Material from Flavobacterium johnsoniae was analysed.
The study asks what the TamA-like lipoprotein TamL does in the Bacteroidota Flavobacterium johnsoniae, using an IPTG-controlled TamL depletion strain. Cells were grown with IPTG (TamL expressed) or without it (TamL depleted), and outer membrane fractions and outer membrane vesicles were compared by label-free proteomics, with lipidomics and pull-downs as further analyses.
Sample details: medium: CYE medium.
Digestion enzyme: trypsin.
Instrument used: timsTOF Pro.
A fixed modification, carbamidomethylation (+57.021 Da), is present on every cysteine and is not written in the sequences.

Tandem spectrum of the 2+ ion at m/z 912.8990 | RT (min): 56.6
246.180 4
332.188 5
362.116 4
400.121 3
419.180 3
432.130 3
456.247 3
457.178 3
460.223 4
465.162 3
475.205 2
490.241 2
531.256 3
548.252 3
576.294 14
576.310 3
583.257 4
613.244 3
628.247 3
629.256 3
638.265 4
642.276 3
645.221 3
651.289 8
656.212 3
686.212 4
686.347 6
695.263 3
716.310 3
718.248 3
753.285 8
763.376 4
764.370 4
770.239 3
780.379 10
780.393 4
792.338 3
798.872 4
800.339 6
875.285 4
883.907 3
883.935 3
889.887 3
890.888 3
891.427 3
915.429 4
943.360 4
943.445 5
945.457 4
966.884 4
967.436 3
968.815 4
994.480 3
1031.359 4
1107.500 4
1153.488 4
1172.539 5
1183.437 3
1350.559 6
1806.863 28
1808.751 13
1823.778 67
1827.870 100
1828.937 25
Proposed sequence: LNSCYDEYGFNDLSK [probable]
Molecular formula: C79H113N19O29S
Monoisotopic mass: 1823.7672 Da
Intensity explained: 11%
Bonds covered: 6 of 14
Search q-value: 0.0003
Source protein: O-antigen ligase-related domain-containing protein (Fjoh_1031, A5FL58)
Precursor neutral mass: 1823.783 Da
Annotated peaks:
246.180 4 none
332.188 5 none
362.116 4 none
400.121 3 none
419.180 3 none
432.130 3 none
456.247 3 none
457.178 3 b4-H2O
460.223 4 none
465.162 3 none
475.205 2 b4
490.241 2 none
531.256 3 none
548.252 3 none
576.294 14 y5
576.310 3 none
583.257 4 none
613.244 3 none
628.247 3 none
629.256 3 none
638.265 4 b5
642.276 3 none
645.221 3 none
651.289 8 none
656.212 3 none
686.212 4 none
686.347 6 none
695.263 3 none
716.310 3 none
718.248 3 none
753.285 8 b6
763.376 4 y7-NH3
764.370 4 none
770.239 3 none
780.379 10 none
780.393 4 y7
792.338 3 none
798.872 4 none
800.339 6 none
875.285 4 none
883.907 3 none
883.935 3 none
889.887 3 none
890.888 3 none
891.427 3 none
915.429 4 none
943.360 4 none
943.445 5 y8
945.457 4 none
966.884 4 none
967.436 3 none
968.815 4 none
994.480 3 none
1031.359 4 none
1107.500 4 none
1153.488 4 none
1172.539 5 none
1183.437 3 none
1350.559 6 y11
1806.863 28 none
1808.751 13 none
1823.778 67 none
1827.870 100 none
1828.937 25 none